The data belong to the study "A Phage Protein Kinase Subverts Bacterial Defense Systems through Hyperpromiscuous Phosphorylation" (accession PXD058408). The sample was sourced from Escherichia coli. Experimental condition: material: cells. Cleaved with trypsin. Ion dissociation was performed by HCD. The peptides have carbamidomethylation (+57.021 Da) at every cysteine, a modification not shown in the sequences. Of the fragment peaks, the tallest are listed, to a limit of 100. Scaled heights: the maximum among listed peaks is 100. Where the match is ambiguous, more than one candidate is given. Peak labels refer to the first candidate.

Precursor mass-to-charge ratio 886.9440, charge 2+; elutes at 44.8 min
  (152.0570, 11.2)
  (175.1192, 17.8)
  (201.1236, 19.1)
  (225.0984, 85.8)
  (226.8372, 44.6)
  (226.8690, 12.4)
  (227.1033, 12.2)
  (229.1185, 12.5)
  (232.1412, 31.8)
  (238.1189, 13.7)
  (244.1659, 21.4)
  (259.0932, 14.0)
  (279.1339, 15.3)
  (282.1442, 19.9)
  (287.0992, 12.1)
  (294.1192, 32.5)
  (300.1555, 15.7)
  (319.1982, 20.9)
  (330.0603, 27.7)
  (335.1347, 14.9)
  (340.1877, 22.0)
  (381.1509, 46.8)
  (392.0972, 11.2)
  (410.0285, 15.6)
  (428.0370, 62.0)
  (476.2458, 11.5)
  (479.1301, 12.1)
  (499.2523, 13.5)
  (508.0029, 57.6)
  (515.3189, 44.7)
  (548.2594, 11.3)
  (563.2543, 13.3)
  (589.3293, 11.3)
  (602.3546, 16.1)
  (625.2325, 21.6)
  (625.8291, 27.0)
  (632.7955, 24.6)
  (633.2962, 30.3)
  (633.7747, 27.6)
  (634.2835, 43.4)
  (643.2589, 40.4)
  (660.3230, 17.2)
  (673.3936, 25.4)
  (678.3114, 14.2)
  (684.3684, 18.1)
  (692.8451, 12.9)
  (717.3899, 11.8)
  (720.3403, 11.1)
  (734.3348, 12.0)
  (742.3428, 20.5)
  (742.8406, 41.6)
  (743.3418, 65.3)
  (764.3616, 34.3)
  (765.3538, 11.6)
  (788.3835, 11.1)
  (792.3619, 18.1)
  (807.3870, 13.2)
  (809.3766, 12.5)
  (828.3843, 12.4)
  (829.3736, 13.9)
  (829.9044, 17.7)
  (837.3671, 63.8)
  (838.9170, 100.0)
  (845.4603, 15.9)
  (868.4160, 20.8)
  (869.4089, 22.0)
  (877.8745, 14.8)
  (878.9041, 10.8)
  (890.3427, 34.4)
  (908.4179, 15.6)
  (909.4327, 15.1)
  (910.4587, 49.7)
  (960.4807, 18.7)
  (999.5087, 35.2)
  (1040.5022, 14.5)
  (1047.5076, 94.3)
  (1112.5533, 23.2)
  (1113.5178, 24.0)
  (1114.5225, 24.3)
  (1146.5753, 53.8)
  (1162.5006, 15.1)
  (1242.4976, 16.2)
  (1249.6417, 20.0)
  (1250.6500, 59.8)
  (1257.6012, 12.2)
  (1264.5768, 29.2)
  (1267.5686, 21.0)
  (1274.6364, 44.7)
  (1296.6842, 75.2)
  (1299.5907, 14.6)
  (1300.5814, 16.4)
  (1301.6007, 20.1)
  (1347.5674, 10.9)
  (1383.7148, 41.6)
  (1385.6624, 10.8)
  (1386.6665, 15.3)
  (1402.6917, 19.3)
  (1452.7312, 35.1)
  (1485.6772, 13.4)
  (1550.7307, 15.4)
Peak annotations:
- y9, 1047.51
- y10, 1146.58
- y11, 1274.64
- b3-H2O, 282.14
- y12, 1402.69
- a2, 201.12
- y8, 960.48
- y1, 175.12
- b3, 300.16
- y12-NH3 M+1, 1386.67
- b5, 499.25
- y12-H2O 2+, 692.85
- b2, 229.12
- y11-NH3, 1257.60
- y6, 717.39
- y4, 476.25
- y5, 589.33
- y12-NH3, 1385.66
Possible sequences: {"EVAAQQVSDQQLETAR": "secure"}
Molecular formula: C72H121N23O29; Calculated monoisotopic mass: 1771.8701 Da; Organism: Escherichia coli; Measured neutral mass: 1771.873 Da; Residues whose order the peaks leave open: E1-V2, D9-Q10, E13-A15